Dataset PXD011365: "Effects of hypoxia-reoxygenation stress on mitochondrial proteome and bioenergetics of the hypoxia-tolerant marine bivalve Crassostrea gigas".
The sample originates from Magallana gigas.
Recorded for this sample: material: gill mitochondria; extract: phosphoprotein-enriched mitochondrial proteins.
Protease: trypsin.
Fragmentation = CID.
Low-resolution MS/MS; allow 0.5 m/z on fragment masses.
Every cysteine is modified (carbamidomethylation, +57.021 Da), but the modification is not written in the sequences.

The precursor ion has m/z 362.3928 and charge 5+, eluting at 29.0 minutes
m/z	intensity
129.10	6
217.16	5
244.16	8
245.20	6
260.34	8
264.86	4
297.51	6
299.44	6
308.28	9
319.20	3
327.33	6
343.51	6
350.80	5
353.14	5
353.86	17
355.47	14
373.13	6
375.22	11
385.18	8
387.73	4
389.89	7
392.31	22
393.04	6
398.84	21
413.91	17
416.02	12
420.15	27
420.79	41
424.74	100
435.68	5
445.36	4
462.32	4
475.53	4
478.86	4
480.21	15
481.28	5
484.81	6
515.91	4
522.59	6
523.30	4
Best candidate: unassigned
Observed mass: 1806.928 Da